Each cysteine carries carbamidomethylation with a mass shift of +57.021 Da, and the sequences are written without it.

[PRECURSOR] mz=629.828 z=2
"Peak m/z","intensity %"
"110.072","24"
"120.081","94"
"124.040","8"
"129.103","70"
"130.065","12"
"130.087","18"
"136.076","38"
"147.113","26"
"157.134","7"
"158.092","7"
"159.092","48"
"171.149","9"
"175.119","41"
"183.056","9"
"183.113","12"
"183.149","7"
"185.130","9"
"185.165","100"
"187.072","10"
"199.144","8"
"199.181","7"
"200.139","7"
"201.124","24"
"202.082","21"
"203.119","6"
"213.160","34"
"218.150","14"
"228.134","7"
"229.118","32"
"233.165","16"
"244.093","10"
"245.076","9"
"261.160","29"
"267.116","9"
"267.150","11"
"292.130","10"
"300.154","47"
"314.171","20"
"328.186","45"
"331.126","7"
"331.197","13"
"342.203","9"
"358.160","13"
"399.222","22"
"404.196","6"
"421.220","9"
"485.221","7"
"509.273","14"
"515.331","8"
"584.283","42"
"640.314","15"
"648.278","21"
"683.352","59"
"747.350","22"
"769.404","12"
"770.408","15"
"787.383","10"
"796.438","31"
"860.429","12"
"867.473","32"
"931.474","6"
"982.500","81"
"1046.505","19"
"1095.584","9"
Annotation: imm. Y at 136.076, y1-NH3+ at 158.092, y1+ at 175.119, a2+ at 185.165, b2+ at 213.160, int(LDA) at 300.154, b3+ at 328.186, b4+ at 399.222, y3-CH4SO+ at 421.220, y3+ at 485.221, y4-CH4SO+ at 584.283, y4+ at 648.278, y5-CH4SO+ at 683.352, y5+ at 747.350, y6-CH4SO+ at 796.438, y6+ at 860.429, y7-CH4SO+ at 867.473, y7+ at 931.474, y8-CH4SO+ at 982.500, y8+ at 1046.505, y9-CH4SO+ at 1095.584
Best candidate: VLDALVYYM[Oxidation]R - firm
Molecular formula: C58H91N13O16S
Theoretical neutral mass: 1257.6427 Da
Share of listed intensity explained: 49%
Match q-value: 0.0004
Neutral mass: 1257.641 Da
Order not fixed by the main ion series: V1-L2, Y8-M9

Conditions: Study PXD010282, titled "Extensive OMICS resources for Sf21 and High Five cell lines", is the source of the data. Species listed for the study: Spodoptera frugiperda and Trichoplusia ni. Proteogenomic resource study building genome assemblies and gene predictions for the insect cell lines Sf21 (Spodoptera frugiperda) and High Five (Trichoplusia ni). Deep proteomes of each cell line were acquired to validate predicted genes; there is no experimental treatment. Sample conditions: strain: Sf21; material: cells; extract: tryptic peptides, high pH reversed-phase prefractionated; method: MaxQuant Andromeda peak list, HCD FTMS. Proteins were subjected to digestion with trypsin. Multiply charged fragments may be listed at their singly charged m/z, since the data were charge-deconvoluted.